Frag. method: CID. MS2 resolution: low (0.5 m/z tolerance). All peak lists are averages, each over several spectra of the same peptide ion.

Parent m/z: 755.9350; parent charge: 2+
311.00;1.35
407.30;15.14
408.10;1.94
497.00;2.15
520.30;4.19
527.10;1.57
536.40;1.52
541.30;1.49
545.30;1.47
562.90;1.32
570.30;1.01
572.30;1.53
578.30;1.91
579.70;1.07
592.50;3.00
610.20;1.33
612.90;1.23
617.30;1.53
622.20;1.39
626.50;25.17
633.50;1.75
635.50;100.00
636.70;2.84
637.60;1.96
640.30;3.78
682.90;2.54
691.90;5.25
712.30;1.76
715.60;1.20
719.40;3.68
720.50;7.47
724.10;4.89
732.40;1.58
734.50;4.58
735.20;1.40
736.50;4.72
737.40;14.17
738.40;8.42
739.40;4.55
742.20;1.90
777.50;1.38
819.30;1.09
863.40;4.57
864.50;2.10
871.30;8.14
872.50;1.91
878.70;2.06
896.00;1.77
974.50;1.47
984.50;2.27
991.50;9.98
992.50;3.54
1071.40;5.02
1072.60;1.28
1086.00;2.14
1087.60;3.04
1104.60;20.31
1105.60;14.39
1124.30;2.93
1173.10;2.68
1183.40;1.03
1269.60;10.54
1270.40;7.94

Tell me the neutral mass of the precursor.
Subtract 1.00728 from the m/z and multiply the result by 2: 1509.855 Da.

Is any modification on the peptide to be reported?
Nope.

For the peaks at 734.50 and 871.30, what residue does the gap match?
The peaks are 136.80 apart, matching histidine (H) with residue mass 137.06.

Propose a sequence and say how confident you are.
AGIPTSLHTLLPYK, 99%

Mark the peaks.
407.30: y3; 520.30: y4; 734.50: y6; 871.30: y7; 984.50: y8; 1071.40: y9; 1269.60: y11; 635.50: y11 2+; 691.90: y12 2+; 720.50: y13 2+; 640.30: b7; 991.50: b10; 1104.60: b11; 626.50: y11-H2O 2+; 408.10: y3 iso1; 992.50: b10 iso1; 1072.60: y9 iso1; 1105.60: b11 iso1; 1270.40: y11 iso1

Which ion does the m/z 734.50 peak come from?
m/z 734.50 is assigned as y6, that is, the last 6 residues (TLLPYK), charge 1+.